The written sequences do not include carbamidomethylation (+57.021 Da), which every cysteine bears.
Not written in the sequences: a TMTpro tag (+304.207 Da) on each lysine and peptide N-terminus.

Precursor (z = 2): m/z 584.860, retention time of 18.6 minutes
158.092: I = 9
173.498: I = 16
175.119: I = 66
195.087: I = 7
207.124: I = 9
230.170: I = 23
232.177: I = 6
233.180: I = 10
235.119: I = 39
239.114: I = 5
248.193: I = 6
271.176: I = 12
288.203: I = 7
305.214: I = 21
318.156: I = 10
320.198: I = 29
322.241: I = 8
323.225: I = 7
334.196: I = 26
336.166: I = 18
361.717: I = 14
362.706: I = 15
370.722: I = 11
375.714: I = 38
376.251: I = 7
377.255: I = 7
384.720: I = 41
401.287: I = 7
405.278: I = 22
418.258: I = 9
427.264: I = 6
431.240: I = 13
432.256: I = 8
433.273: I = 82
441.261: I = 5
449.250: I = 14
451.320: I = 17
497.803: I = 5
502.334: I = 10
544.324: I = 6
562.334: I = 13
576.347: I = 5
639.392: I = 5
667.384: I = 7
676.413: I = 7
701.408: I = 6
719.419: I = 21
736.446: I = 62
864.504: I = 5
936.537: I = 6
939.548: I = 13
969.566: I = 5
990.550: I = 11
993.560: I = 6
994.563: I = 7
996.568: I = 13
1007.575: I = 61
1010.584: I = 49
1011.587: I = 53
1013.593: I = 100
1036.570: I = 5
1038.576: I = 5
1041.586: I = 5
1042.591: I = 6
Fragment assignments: 175.12 y1, 288.20 y2, 401.29 y3, 502.33 y4, 639.39 y5, 320.20 y5++, 736.45 y6, 433.27 b1, 667.38 b3, 384.72 b4++, 441.26 b5++, 497.80 b6++, 158.09 y1-NH3, 271.18 y2-NH3, 719.42 y6-NH3, 375.71 b4-H2O++, 432.26 b5-H2O++, 405.28 a1, 576.35 precursor-NH3++, 318.16 PHT-H2O internal, 336.17 PHT internal, 449.25 PHTI internal, 562.33 PHTIL internal, 305.21 tag ion
Likeliest peptide: QPHTILR
Estimated probability: 0.99
Alternatives: none found
PTMs: only the fixed ones
Chemical formula: C46[13C]7H90N14[15N]2O13
Monoisotopic mass: 1167.7049 Da
Explained intensity: 45%
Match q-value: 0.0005
Protein match: Synaptogyrin-1 (Syngr1, Q62876)
Species: Rattus norvegicus
Precursor neutral mass: 1167.705 Da

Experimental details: The sample was prepared from Rattus norvegicus. Sample details: material: whole brain. The proteins had been digested by trypsin. Instrument and fragmentation method: Orbitrap Fusion, HCD.